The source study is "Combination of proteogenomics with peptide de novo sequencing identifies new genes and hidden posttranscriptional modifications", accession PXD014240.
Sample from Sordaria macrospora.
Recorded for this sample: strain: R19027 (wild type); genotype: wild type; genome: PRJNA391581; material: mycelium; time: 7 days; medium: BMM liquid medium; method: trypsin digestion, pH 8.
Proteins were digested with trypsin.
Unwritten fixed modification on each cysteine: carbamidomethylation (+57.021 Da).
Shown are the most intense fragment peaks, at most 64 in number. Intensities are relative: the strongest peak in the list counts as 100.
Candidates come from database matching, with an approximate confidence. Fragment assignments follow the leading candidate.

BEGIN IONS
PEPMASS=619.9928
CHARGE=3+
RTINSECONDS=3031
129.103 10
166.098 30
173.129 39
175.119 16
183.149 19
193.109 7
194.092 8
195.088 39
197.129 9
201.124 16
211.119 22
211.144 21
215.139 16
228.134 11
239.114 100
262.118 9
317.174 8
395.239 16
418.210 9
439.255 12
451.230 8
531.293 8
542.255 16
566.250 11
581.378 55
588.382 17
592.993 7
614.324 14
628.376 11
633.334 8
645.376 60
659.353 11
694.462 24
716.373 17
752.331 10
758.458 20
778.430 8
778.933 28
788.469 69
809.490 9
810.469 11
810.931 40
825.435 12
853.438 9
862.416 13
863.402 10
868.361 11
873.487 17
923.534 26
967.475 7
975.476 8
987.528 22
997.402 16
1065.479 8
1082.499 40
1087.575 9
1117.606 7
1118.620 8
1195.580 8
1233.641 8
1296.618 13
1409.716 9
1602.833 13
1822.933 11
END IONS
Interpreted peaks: 175.119 = y1, 645.376 = y5, 758.458 = y6, 873.487 = y7, 987.528 = y8, 1409.716 = y12, 239.114 = b2, 418.210 = y3-NH3, 531.293 = y4-NH3, 581.378 = y5-CH4SO, 694.462 = y6-CH4SO, 809.490 = y7-CH4SO, 923.534 = y8-CH4SO, 1117.606 = y10-CH4SO, 1602.833 = y14-NH3, 659.353 = b6-H2O, 716.373 = b7-H2O, 853.438 = b8-H2O, 967.475 = b9-H2O, 1082.499 = b10-H2O, 1195.580 = b11-H2O, 211.119 = a2, 439.255 = int. PLID, 633.334 = int. PLIDGH
Candidate sequences:
  HTPLIDGHNDLPIM[Oxidation]LR | very high
Modified residues: oxidation on M14
Chemical formula: C81H132N24O24S
Calculated mass: 1856.9567 Da
Mass error: -0.1 ppm
Explained intensity: 46%
Bonds covered: 7 of 15
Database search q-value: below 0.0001
Protein match: Dipeptidase (SMACR_06589, A0A8S8ZTT7)
Species: Sordaria macrospora
Measured neutral mass: 1856.957 Da
Stretches of unproven order: H1-T2, P3-L4, I5-H8, P12-L15